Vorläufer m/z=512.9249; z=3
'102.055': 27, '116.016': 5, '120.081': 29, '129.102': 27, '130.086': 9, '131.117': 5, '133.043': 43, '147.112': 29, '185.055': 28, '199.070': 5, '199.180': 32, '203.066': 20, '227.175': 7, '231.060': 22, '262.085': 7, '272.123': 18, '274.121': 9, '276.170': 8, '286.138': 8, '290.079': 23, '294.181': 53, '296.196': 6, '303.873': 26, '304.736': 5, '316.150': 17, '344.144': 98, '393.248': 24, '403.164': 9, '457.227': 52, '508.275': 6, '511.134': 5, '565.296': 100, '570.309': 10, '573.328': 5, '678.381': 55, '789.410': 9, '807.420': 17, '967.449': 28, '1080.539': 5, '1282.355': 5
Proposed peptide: DDIIIC[+57.0215]EIGDVFK [secure]
PTMs: carbamidomethylation on C6
Elemental formula: C68H109N15O23S
Theoretical neutral mass: 1535.7541 Da
Protein: Sorting and assembly machinery component 50 homolog (SAMM50, Q9Y512)
Order taken from the database: none
Ion assignments:
mz,ion
147.112,y1 +K
294.181,y2 +F
393.248,y3 +V
508.275,y4 +D
565.296,y5 +G
678.381,y6 +I
807.420,y7 +E
967.449,y8 +C[+57.0215]
1080.539,y9 +I
231.060,b2 +DD
344.144,b3 +I
457.227,b4 +I
570.309,b5 +I
129.102,y1-H2O
130.086,y1-NH3
276.170,y2-H2O
789.410,y7-H2O
203.066,a2
316.150,a3
199.180,internal II-CO
227.175,internal II
262.085,internal C[+57.0215]E-CO
272.123,internal GDV
274.121,internal IC[+57.0215]
286.138,internal IGD
290.079,internal C[+57.0215]E
403.164,internal IC[+57.0215]E
102.055,imm E
120.081,imm F
133.043,imm C(cam)

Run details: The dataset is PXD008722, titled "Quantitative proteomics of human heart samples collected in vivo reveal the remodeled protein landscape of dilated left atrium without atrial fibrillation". The sample derives from Homo sapiens. Experimental condition: material: right atrium biopsy; clinical group: mitral valve regurgitation; fraction: 12. Enzyme used for proteolysis: trypsin. The spectra come from Q Exactive, and fragmentation was by HCD.